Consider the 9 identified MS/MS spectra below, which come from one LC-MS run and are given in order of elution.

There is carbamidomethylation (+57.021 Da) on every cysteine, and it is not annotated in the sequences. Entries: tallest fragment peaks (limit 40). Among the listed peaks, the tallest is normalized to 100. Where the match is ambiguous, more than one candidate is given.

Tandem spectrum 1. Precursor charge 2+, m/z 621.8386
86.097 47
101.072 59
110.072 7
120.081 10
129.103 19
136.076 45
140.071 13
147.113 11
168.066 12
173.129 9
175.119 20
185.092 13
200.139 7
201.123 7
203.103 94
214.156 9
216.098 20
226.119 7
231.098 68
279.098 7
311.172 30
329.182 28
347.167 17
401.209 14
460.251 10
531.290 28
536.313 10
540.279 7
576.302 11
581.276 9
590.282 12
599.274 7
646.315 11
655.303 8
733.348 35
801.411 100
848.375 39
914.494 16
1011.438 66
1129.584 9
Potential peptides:
1. ISQLPQTNVDK (prob. 99%)
Mods: none; Mass error: +0.9 ppm; Intensity explained: 39%; Bond coverage: 6 of 10; Order not fixed by the main ion series: P5-Q6, T7-D10
Assignments: 86.097 [imm(L/I)], 101.072 [imm(Q)], 129.103 [y1-18], 147.113 [y1], 173.129 [a2], 201.123 [b2], 311.172 [b3-18], 329.182 [b3], 401.209 [y7^2+], 540.279 [int(PQTNV)], 576.302 [y5], 655.303 [int(PQTNVD)], 801.411 [y7], 914.494 [y8], 1129.584 [y10]

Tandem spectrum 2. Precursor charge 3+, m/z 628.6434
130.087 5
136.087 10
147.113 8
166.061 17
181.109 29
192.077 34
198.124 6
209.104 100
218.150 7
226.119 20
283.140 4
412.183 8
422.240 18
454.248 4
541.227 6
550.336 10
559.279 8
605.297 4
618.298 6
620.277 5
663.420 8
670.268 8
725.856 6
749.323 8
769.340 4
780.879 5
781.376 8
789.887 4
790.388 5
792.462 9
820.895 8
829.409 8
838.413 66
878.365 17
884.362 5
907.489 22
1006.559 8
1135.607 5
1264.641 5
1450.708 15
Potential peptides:
1. AHPQGEEEVDELKGFAK (prob. 99%)
Mods: none; Mass error: +1.2 ppm; Intensity explained: 84%; Bond coverage: 13 of 16; Order not fixed by the main ion series: A1-H2, G5-E6, G14-F15
Assignments: 130.087 [y1-17], 147.113 [y1], 181.109 [a2], 198.124 [int(PQ-28)], 209.104 [b2], 218.150 [y2], 226.119 [int(PQ)], 283.140 [int(PQG)], 412.183 [int(PQGE)], 422.240 [y4], 454.248 [y8^2+], 541.227 [int(PQGEE)], 550.336 [y5], 559.279 [y15^3+], 620.277 [b6], 663.420 [y6], 670.268 [int(PQGEEE)], 725.856 [y13^2+], 749.323 [b7], 780.879 [y14-18^2+], 781.376 [y14-17^2+], 789.887 [y14^2+], 790.388 [y14^2+ isotope], 792.462 [y7], 829.409 [y15-18^2+], 838.413 [y15^2+], 878.365 [b8], 907.489 [y8], 1006.559 [y9], 1135.607 [y10], 1264.641 [y11], 1450.708 [y13]

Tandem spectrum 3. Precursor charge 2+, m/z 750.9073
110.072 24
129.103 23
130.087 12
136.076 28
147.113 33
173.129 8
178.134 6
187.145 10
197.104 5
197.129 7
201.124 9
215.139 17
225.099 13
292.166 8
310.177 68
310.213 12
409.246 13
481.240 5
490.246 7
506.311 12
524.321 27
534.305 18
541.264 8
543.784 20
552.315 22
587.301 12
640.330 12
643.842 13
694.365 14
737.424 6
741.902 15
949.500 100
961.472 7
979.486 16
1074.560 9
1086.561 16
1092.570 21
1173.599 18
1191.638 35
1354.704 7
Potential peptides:
1. LTLSHPDNTLVYK (prob. 99%)
Mods: none; Mass error: +1.1 ppm; Intensity explained: 97%; Bond coverage: 10 of 12; Order not fixed by the main ion series: P6-D7, N8-T9
Assignments: 110.072 [imm(H)], 129.103 [y1-18], 130.087 [y1-17], 136.076 [imm(Y)], 147.113 [y1], 173.129 [int(LS-28)], 187.145 [a2], 197.104 [int(SH-28)], 197.129 [b2-18], 201.124 [int(LS)], 215.139 [b2], 225.099 [int(SH)], 292.166 [y2-18], 310.177 [y2], 310.213 [b3-18], 409.246 [y3], 481.240 [b9-18^2+], 490.246 [b9^2+], 524.321 [a5], 534.305 [b5-18], 541.264 [int(PDNTL)], 543.784 [y9^2+], 552.315 [b5], 587.301 [y10^2+], 640.330 [int(PDNTLV)], 643.842 [y11^2+], 694.365 [y12^2+], 737.424 [y6], 741.902 [precursor-18^2+], 949.500 [y8], 961.472 [b9-18], 979.486 [b9], 1074.560 [b10-18], 1086.561 [y9], 1092.570 [b10], 1173.599 [y10], 1191.638 [b11], 1354.704 [b12]

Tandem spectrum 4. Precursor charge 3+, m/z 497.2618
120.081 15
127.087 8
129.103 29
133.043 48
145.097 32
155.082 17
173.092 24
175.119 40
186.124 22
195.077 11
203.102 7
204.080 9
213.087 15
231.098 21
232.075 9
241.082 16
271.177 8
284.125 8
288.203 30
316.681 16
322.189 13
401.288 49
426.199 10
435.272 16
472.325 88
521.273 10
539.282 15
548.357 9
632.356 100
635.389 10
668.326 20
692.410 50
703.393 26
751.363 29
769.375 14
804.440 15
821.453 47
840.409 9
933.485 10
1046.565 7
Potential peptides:
1. EEGKLETACALLR (prob. 99%)
Mods: only the fixed ones; Mass error: +2.0 ppm; Intensity explained: 62%; Bond coverage: 9 of 12; Order not fixed by the main ion series: E1-K4
Assignments: 133.043 [imm(C(cam))], 175.119 [y1], 186.124 [int(GK)], 204.080 [int(AC-28)], 231.098 [a2], 232.075 [int(AC)], 241.082 [b2-18], 271.177 [y2-17], 288.203 [y2], 316.681 [y5^2+], 401.288 [y3], 426.199 [b4-18], 472.325 [y4], 539.282 [b5-18], 632.356 [y5], 668.326 [b6-18], 703.393 [y6], 769.375 [b7-18], 804.440 [y7], 840.409 [b8-18], 933.485 [y8], 1046.565 [y9]
Probable second peptide in the scan: ATEGSIIFR [z=2] - 173.092 [b2], 322.189 [y2], 435.272 [y3], 548.357 [y4], 635.389 [y5], 692.410 [y6], 821.453 [y7]

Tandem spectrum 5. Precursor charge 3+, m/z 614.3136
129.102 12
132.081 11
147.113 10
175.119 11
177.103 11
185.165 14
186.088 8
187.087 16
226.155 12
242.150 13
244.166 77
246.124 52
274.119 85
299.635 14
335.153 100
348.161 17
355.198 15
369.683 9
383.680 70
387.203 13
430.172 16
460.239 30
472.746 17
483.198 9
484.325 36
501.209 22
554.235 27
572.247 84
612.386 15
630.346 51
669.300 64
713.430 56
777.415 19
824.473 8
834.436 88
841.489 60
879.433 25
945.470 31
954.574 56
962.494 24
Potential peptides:
1. EYHAAPPLQGFGISEPK (prob. 99%)
Mods: none; Mass error: +1.9 ppm; Intensity explained: 63%; Bond coverage: 12 of 16; Order not fixed by the main ion series: E1-H3, G12-I13, S14-E15
Assignments: 129.102 [y1-18], 147.113 [y1], 186.088 [int(QG)], 226.155 [y2-18], 242.150 [int(LQ)], 244.166 [y2], 335.153 [b6^2+], 355.198 [y3-18], 383.680 [b7^2+], 430.172 [b3], 460.239 [y4], 472.746 [y9-18^2+], 483.198 [b4-18], 501.209 [b4], 554.235 [b5-18], 572.247 [b5], 630.346 [y6], 669.300 [b6], 777.415 [y7], 834.436 [y8], 879.433 [b8], 945.470 [y9-17], 962.494 [y9]
Probable second peptide in the scan: SWLQTQPIVR [z=2] - 175.119 [y1], 274.119 [b2], 387.203 [b3], 484.325 [y4], 612.386 [y5], 713.430 [y6], 841.489 [y7], 954.574 [y8]

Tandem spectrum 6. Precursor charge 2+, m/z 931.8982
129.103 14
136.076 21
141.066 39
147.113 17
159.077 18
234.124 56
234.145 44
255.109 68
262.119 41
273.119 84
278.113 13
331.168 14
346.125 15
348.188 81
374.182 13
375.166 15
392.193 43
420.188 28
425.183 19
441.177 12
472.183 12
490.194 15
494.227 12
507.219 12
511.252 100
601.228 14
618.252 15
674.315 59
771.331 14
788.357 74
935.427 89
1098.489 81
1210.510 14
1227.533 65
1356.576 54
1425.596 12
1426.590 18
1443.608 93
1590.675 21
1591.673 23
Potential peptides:
1. GTNFSEEYFNYYNSK (prob. 99%)
Mods: none; Mass error: +1.3 ppm; Intensity explained: 95%; Bond coverage: 13 of 14; Order not fixed by the main ion series: G1-T2
Assignments: 129.103 [y1-18], 136.076 [imm(Y)], 141.066 [b2-18], 147.113 [y1], 159.077 [b2], 234.124 [int(NF-28)], 234.145 [y2], 255.109 [b3-18], 262.119 [int(NF)], 273.119 [b3], 278.113 [int(NY)], 346.125 [int(SEE)], 348.188 [y3], 392.193 [a4], 420.188 [b4], 425.183 [int(YFN)], 441.177 [int(NYY)], 490.194 [b5-17], 494.227 [y4-17], 507.219 [b5], 511.252 [y4], 618.252 [b6-18], 674.315 [y5], 771.331 [y6-17], 788.357 [y6], 935.427 [y7], 1098.489 [y8], 1210.510 [y9-17], 1227.533 [y9], 1356.576 [y10], 1425.596 [y11-18], 1426.590 [y11-17], 1443.608 [y11], 1590.675 [y12], 1591.673 [y12 isotope]

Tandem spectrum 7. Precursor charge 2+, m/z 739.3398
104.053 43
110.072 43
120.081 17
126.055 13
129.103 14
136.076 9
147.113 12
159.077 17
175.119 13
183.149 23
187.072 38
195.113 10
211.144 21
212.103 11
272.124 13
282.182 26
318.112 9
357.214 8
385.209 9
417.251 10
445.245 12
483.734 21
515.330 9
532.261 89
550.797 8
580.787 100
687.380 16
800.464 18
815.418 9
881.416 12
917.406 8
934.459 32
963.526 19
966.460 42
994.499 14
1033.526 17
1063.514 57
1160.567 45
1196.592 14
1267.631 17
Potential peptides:
1. GEMPPPFLSEMDK (prob. 90%)
Mods: none; Mass error: +1.5 ppm; Intensity explained: 57%; Bond coverage: 5 of 12; Order not fixed by the main ion series: G1-E2, P6-D12
Assignments: 104.053 [imm(M)], 120.081 [imm(F)], 129.103 [y1-18], 147.113 [y1], 159.077 [a2], 187.072 [b2], 195.113 [int(PP)], 318.112 [b3], 445.245 [int(PFLS)], 483.734 [y8^2+], 532.261 [y9^2+], 580.787 [y10^2+], 966.460 [y8], 1063.514 [y9], 1160.567 [y10]

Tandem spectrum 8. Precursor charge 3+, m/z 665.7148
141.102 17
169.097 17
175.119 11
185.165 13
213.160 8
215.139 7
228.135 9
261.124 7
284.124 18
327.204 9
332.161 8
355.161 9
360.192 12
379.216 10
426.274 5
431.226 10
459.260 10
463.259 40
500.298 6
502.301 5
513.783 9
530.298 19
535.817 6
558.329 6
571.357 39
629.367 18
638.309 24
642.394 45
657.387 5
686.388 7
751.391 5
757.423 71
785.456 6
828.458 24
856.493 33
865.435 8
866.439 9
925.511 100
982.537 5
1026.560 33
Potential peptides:
1. APYVVVQVITPADAPLSVR (prob. 99%)
Mods: none; Mass error: +1.3 ppm; Intensity explained: 90%; Bond coverage: 14 of 18; Order not fixed by the main ion series: A1-P2, P15-V18
Assignments: 141.102 [a2], 169.097 [b2], 175.119 [y1], 185.165 [int(VI-28)], 213.160 [int(VI)], 215.139 [int(IT)], 228.135 [int(VQ)], 261.124 [int(PY)], 284.124 [int(PAD)], 327.204 [int(VVQ)], 332.161 [b3], 355.161 [int(PADA)], 360.192 [int(PYV)], 379.216 [y7^2+], 426.274 [int(VVVQ)], 431.226 [b4], 459.260 [int(PYVV)], 463.259 [y9^2+], 502.301 [a5], 513.783 [y10^2+], 530.298 [b5], 558.329 [int(PYVVV)], 571.357 [y5], 629.367 [b6], 642.394 [y6], 686.388 [int(PYVVVQ)], 757.423 [b7], 828.458 [y8], 856.493 [b8], 925.511 [y9], 1026.560 [y10]

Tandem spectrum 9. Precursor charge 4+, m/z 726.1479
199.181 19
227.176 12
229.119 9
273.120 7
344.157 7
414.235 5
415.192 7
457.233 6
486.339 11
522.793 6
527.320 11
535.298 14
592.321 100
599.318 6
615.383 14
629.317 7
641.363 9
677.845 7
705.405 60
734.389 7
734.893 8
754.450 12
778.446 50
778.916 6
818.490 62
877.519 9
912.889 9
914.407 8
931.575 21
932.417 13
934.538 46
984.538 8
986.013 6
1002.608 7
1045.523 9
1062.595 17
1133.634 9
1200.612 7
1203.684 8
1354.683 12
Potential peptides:
1. IIGSGVGGITETDATLAAASNAIILGFNVR (prob. 90%)
Mods: none; Mass error: +0.6 ppm; Intensity explained: 58%; Bond coverage: 13 of 29; Order not fixed by the main ion series: G3-V6, T10-E11, T12-D13, A14-A19, S20-N21, F27-R30
Assignments: 199.181 [a2], 227.176 [b2], 273.120 [int(ASN)], 344.157 [int(AASN)], 527.320 [b6], 535.298 [y4], 592.321 [y5], 641.363 [b8], 705.405 [y6], 754.450 [b9], 818.490 [y7], 931.575 [y8], 984.538 [b11], 1002.608 [y9], 1200.612 [b13], 1203.684 [y11], 1354.683 [b15-18]
Probable second peptide in the scan: LDLDTASSELAQGVYEVVLR [z=3] - 229.119 [b2], 457.233 [b4], 486.339 [y4], 615.383 [y5], 629.317 [b6], 778.446 [y6], 877.519 [y7], 932.417 [b9], 934.538 [y8], 1062.595 [y9], 1133.634 [y10]

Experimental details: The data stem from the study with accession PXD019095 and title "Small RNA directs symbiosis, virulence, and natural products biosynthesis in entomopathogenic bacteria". The sample analysed here came from Photorhabdus laumondii. Digestion enzyme: trypsin. The data come from Q Exactive.